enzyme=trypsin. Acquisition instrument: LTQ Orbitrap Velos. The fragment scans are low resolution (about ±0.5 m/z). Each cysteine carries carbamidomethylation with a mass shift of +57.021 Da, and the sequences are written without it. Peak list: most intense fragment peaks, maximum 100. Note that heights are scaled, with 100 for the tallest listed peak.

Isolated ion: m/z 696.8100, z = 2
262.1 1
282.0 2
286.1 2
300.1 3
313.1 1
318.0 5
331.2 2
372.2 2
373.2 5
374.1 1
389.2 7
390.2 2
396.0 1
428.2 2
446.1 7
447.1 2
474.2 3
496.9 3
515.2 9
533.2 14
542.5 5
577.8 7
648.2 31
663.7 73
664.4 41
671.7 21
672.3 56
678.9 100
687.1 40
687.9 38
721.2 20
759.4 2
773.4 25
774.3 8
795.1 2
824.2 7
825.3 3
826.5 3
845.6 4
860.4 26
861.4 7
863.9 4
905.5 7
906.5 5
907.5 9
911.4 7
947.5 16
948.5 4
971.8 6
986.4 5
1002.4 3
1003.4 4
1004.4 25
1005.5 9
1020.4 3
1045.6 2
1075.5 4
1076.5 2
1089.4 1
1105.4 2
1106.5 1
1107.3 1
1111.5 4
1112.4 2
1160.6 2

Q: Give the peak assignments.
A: 286.1 = y2; 300.1 = b3-H2O; 318.0 = b3; 373.2 = y3; 374.1 = y3 M+1; 389.2 = b4; 446.1 = b5; 447.1 = b5 M+1; 474.2 = y4; 515.2 = b6-H2O; 533.2 = b6; 672.3 = y6; 721.2 = b8; 773.4 = y7; 774.3 = y7 M+1; 860.4 = y8; 861.4 = y8 M+1; 947.5 = y9; 948.5 = y9 M+1; 986.4 = y10-H2O; 1002.4 = b11-H2O; 1004.4 = y10; 1005.5 = y10 M+1; 1020.4 = b11; 1075.5 = y11; 1076.5 = y11 M+1; 1089.4 = b12-H2O

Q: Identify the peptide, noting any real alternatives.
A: DSDAGSSTPTTSTR(+10.01)
ID confidence: near certain